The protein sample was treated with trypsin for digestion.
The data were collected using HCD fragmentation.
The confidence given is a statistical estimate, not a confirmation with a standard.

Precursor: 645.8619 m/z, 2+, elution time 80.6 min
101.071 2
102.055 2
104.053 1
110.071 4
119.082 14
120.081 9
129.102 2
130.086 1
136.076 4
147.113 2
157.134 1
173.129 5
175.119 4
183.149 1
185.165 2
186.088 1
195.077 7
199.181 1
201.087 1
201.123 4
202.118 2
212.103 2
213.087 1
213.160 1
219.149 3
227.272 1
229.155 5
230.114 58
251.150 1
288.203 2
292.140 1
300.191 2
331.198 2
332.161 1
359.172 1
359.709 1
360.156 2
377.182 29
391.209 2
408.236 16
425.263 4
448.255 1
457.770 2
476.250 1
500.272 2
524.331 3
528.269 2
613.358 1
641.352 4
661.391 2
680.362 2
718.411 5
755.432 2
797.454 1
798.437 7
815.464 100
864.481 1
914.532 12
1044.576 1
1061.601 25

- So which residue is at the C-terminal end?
  That is arginine (R).

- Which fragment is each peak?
  175.119 -> y1, 288.203 -> y2, 425.263 -> y3, 524.331 -> y4, 661.391 -> y5, 331.198 -> y5++, 718.411 -> y6, 359.709 -> y6++, 815.464 -> y7, 408.236 -> y7++, 914.532 -> y8, 457.770 -> y8++, 1061.601 -> y9, 230.114 -> b2, 377.182 -> b3, 476.250 -> b4, 798.437 -> y7-NH3, 1044.576 -> y9-NH3, 212.103 -> b2-H2O, 213.087 -> b2-NH3, 359.172 -> b3-H2O, 360.156 -> b3-NH3, 202.118 -> a2, 448.255 -> a4, 251.150 -> internal HL, 292.140 -> internal PGH, 391.209 -> internal VPGH, 528.269 -> internal PGHVH, 641.352 -> internal PGHVHL, 101.071 -> imm. Q, 110.071 -> imm. H, 120.081 -> imm. F

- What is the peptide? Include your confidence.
  TQFVPGHVHLR (90%)

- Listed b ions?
  b2, b3 and b4.

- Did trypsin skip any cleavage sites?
  No missed sites.

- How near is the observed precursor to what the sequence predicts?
  Compared with the calculated m/z (645.8569), the error amounts to +7.7 ppm.

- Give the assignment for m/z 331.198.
  m/z 331.198 = y5++; the last 5 residues (HVHLR), charge 2+.